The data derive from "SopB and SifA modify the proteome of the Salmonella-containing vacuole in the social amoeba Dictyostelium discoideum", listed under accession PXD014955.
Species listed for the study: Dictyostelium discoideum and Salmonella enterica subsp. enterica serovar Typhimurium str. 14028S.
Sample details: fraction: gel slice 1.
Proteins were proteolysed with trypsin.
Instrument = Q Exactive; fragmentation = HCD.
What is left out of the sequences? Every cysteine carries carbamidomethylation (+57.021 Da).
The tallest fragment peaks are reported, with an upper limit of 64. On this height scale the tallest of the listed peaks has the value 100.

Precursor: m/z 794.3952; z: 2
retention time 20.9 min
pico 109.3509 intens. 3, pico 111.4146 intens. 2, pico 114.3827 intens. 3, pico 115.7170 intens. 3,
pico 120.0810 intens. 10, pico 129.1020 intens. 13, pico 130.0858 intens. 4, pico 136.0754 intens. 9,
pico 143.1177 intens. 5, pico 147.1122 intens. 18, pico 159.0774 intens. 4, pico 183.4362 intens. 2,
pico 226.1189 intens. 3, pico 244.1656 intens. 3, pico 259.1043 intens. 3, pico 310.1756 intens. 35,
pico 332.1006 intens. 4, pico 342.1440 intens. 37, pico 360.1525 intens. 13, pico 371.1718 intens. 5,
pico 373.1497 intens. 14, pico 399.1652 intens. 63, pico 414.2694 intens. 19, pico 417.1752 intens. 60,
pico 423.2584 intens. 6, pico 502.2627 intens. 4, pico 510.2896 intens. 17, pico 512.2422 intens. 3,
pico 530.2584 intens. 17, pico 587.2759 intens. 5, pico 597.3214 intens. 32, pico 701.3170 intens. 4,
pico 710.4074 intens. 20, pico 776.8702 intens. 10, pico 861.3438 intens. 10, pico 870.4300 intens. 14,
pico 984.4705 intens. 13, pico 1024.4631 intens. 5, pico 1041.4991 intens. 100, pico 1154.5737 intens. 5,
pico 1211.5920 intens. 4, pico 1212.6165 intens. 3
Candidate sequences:
1) QFTGLGNCISSIYK (very strong, 99%)
Mods: only the fixed ones | Chemical formula: C70H110N18O22S | Share of listed intensity explained: 71% | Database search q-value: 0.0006 | Organism: Dictyostelium discoideum | Stretches of unproven order: Q1-T3
Marked peaks: 147.1122 (y1); 310.1756 (y2); 423.2584 (y3); 510.2896 (y4); 597.3214 (y5); 710.4074 (y6); 870.4300 (y7); 984.4705 (y8); 1041.4991 (y9); 1154.5737 (y10); 1211.5920 (y11); 129.1020 (y1-H2O); 130.0858 (y1-NH3); 1024.4631 (y9-NH3); 512.2422 (y9-H2O^2); 259.1043 (b2-NH3); 360.1525 (b3-NH3); 417.1752 (b4-NH3); 530.2584 (b5-NH3); 587.2759 (b6-NH3); 701.3170 (b7-NH3); 861.3438 (b8-NH3); 159.0774 (int(TG)); 332.1006 (int(GNC)); 120.0810 (imm(F)); 136.0754 (imm(Y))